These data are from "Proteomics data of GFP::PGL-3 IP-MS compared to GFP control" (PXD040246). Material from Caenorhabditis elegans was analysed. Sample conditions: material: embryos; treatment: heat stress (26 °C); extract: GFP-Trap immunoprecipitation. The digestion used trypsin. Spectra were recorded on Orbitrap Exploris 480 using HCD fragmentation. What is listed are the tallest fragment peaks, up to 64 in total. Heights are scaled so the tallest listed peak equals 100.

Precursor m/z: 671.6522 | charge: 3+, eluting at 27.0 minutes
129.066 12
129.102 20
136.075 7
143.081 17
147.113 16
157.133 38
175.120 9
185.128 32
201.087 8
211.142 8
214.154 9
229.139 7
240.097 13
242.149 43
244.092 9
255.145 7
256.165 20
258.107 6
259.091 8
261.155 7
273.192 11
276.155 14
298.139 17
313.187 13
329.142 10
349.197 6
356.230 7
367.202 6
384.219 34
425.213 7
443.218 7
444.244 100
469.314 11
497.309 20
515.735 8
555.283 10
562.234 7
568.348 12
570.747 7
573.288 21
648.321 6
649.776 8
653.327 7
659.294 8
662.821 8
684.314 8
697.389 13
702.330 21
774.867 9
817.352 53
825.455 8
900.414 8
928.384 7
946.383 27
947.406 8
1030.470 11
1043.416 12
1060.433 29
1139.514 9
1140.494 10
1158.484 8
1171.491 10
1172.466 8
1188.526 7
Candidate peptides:
1. AALQIAEQQNEDEEPAEK (prob. 0.99)
Monoisotopic mass: 2011.9334 Da; Bond coverage: 15 of 17; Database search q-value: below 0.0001; Protein match: Lon protease homolog, mitochondrial (lonp-1, O44952); Location: 713-730; Protein's organism: Caenorhabditis elegans
Fragment annotation:
444.244  y4
817.352  y7
242.149  internal LQ
157.133  internal AL-CO
384.219  b4
185.128  internal AL
1060.433  y9
946.383  y8
702.330  y6
573.288  y5
256.165  b3
129.102  y1-H2O
497.309  b5
298.139  internal EPA
143.081  b2
147.113  y1
276.155  y2
697.389  b7
240.097  internal EQ-H2O
313.187  internal ALQ
568.348  b6
1043.416  y9-NH3
469.314  a5
329.142  internal AEQ
1171.491  y10-NH3
555.283  y5-H2O
214.154  internal LQ-CO
244.092  internal NE
201.087  internal AE
259.091  internal EE
684.314  y6-H2O
825.455  b8
649.776  y11-H2O^2+
356.230  a4
928.384  y8-H2O
258.107  internal EQ
367.202  b4-NH3